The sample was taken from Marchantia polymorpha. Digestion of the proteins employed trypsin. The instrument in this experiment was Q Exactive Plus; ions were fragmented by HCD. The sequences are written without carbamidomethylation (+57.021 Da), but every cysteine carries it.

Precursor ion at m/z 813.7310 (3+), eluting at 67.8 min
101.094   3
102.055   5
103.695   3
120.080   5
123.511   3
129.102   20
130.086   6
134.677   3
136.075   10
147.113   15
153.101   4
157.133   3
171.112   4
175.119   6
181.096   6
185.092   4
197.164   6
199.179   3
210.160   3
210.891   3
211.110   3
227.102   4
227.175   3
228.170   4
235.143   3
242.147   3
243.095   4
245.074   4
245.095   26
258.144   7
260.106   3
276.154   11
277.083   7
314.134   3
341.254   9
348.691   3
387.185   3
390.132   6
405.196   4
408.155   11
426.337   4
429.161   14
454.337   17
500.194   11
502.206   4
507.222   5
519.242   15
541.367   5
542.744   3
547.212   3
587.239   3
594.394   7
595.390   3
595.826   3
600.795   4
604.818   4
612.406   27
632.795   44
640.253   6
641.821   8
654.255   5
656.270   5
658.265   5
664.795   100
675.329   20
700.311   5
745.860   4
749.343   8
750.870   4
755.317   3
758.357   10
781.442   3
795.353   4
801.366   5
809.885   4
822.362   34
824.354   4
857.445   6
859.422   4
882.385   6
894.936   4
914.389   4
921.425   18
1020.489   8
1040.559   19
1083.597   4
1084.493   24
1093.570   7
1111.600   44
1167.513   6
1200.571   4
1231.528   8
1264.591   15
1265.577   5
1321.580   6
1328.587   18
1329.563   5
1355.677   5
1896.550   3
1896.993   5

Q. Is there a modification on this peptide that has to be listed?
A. Yes, it is modified: oxidation on M13 and oxidation on M16.

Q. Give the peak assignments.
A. 664.795 is y11²⁺, 632.795 is y11-CH4SO²⁺, 1111.600 is b11, 822.362 is y7, 612.406 is b6, 245.095 is int. PM[Oxidation], 1084.493 is y9, 675.329 is y6, 129.102 is y1-H2O, 1040.559 is b10, 921.425 is y8, 1328.587 is y11, 454.337 is b4, 519.242 is y4, 147.113 is y1, 1264.591 is y11-CH4SO, 429.161 is int. PSED, 500.194 is int. PSEDA, 276.154 is y2, 408.155 is int. PM[Oxidation]Y, 136.075 is imm Y, 341.254 is b3, 1231.528 is y10, 1093.570 is b11-H2O, 258.144 is y2-H2O, 594.394 is b6-H2O, 130.086 is y1-NH3, 882.385 is y16-CH4SO²⁺, 541.367 is b5, 700.311 is y12²⁺, 102.055 is imm E, 507.222 is int. PM[Oxidation]YV, 1355.677 is b13, 604.818 is b12²⁺, 502.206 is y4-NH3, 405.196 is y3, 1083.597 is a11, 914.389 is y16²⁺, 228.170 is b2, 245.074 is int. ED, 185.092 is int. PS, 750.870 is b14-H2O²⁺, 314.134 is int. PSE, 199.179 is int. II-CO, 387.185 is y3-H2O, 542.744 is y9²⁺, 595.826 is b12-H2O²⁺, 210.160 is b2-H2O, 227.175 is int. II

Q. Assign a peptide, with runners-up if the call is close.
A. KVIISAPSEDAPM[Oxidation]YVM[Oxidation]GVNEEK
Assignment confidence: near certain

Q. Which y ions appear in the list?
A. y1, y2, y3, y4, y6, y7, y8, y9, y10, y11, y12 and y16.

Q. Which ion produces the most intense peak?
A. m/z 664.795 is identified as y11²⁺, representing the last 11 residues (PMYVMGVNEEK), charge 2+.

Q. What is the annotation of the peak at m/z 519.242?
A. m/z 519.242 = y4; the last 4 residues (NEEK), charge 1+.

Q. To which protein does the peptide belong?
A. Glyceraldehyde-3-phosphate dehydrogenase (AXG93_4666s1030, A0A176W3A2), residues 210 to 231 (not unique: other genes encoding it, 1).